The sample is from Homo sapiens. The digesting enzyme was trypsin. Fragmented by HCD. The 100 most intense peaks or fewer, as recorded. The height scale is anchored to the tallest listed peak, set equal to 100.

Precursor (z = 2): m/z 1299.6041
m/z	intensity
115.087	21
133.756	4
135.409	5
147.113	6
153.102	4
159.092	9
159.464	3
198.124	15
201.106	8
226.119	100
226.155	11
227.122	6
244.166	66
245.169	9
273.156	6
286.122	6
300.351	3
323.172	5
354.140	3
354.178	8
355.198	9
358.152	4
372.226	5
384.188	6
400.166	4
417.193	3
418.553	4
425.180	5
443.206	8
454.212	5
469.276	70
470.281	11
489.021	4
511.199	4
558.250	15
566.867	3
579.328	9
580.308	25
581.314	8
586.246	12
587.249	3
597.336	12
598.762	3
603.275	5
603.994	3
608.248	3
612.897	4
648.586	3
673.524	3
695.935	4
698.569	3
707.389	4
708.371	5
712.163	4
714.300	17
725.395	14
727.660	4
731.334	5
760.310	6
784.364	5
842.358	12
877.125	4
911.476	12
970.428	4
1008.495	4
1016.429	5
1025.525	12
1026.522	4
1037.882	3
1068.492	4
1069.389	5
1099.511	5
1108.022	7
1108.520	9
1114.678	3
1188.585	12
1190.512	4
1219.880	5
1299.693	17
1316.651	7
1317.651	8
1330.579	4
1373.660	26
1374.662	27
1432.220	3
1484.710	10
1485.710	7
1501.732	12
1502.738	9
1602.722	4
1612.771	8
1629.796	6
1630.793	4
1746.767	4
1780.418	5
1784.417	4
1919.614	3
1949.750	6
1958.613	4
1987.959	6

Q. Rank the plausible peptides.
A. ASPQPMGGGWQQGGAYNWQQPQPK
Estimated probability: 0.99
Not ruled out: n/a

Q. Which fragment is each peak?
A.
* 147.113 = y1
* 159.092 = Imm-W
* 198.124 = int(PQ-CO)
* 226.119 = int(PQ)
* 226.155 = y2-H2O
* 227.122 = int(PQ) M+1
* 244.166 = y2
* 245.169 = y2 M+1
* 286.122 = int(PMG)
* 323.172 = int(PQP)
* 354.178 = int(QQP)
* 355.198 = y3-NH3
* 358.152 = int(GGGW)
* 372.226 = y3
* 384.188 = b4
* 400.166 = int(PMGGG)
* 443.206 = int(WQQ)
* 454.212 = int(PQPM)
* 469.276 = y4
* 470.281 = y4 M+1
* 580.308 = y5-NH3
* 581.314 = y5-NH3 M+1
* 586.246 = int(PMGGGW)
* 587.249 = int(PMGGGW) M+1
* 597.336 = y5
* 708.371 = y6-NH3
* 725.395 = y6
* 911.476 = y7
* 1008.495 = y8-NH3
* 1025.525 = y8
* 1026.522 = y8 M+1
* 1099.511 = y20-NH3++
* 1108.022 = y20++
* 1108.520 = y20++ M+1
* 1188.585 = y9
* 1316.651 = y11
* 1317.651 = y11 M+1
* 1373.660 = y12
* 1374.662 = y12 M+1
* 1484.710 = y13-NH3
* 1485.710 = y13-NH3 M+1
* 1501.732 = y13
* 1502.738 = y13 M+1
* 1612.771 = y14-NH3
* 1629.796 = y14
* 1630.793 = y14 M+1

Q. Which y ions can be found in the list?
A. y1, y2, y3, y4, y5, y6, y7, y8, y9, y11, y12, y13, y14 and y20.

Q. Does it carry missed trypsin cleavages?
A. The peptide contains none.

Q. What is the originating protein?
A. Auxilin (DNAJC6, O75061), residues 713 to 736.